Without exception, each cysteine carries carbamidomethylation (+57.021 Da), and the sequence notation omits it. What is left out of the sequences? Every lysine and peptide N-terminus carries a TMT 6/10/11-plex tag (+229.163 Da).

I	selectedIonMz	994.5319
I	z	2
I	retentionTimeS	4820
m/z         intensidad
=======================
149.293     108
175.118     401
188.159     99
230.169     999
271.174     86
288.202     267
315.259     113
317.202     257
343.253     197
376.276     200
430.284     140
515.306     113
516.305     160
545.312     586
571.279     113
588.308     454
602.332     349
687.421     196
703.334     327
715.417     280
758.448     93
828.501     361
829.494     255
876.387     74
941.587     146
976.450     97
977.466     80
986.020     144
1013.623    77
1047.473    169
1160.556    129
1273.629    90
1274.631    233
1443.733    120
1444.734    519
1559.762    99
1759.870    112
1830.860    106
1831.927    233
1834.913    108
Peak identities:
* 175.118 = y1
* 288.202 = y2
* 588.308 = y5
* 703.334 = y6
* 1047.473 = y10
* 1160.556 = y11
* 1273.629 = y12
* 1443.733 = y14
* 317.202 = b1
* 430.284 = b2
* 545.312 = b3
* 602.332 = b4
* 715.417 = b5
* 828.501 = b6
* 941.587 = b7
* 271.174 = y2-NH3
* 571.279 = y5-NH3
* 687.421 = a5
* 986.020 = precursor-NH3++
* 230.169 = cleaved tag
Assignment: SLDGILLATGDDNGEIR
P(correct): 0.99
Close rivals: none
Molecular formula: C81[13C]4H143N22[15N]O31; Precursor mass error: +3.4 ppm; Intensity explained: 65%; Bond coverage: 11 of 16; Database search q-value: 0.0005; Observed mass: 1987.049 Da; Specificity: one end was not made by the enzyme

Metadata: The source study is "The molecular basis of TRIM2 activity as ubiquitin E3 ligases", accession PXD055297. Organisms in this study: Homo sapiens and Mus musculus. Sample conditions: method: TMT isobaric labelling, high pH reversed-phase fractionation, nanoLC-MS/MS DDA; fraction: fraction 11. Proteins were digested with trypsin. Ion dissociation was performed by HCD.